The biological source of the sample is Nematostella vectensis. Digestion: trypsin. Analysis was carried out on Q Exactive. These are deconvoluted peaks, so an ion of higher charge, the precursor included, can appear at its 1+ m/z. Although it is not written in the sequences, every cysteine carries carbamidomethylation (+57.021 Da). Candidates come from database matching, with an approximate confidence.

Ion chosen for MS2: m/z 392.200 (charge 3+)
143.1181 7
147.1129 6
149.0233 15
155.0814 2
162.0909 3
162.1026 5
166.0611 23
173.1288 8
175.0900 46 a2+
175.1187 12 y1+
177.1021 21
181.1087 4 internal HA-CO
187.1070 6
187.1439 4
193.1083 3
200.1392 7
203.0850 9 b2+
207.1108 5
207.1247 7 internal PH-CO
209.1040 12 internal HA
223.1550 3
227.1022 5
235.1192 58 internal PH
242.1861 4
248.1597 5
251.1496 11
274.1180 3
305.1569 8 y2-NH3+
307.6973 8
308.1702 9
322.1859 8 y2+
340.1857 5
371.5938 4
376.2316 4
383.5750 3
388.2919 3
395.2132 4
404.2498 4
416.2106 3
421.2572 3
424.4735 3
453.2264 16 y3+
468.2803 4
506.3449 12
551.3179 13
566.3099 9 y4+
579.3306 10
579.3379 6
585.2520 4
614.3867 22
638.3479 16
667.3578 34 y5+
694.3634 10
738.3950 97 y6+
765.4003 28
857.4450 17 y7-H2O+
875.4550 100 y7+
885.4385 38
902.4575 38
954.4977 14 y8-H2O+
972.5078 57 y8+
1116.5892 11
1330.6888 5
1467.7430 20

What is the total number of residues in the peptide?
A total of 10 residues.

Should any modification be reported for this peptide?
No.

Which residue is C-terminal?
R (arginine).

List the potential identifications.
- AMPHATLMFR (prob. 99%)

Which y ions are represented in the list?
y1, y2, y3, y4, y5, y6, y7 and y8.

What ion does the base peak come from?
Peak m/z 875.4550 -> y7+: the last 7 residues (HATLMFR), charge 1+.

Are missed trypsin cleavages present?
There are none.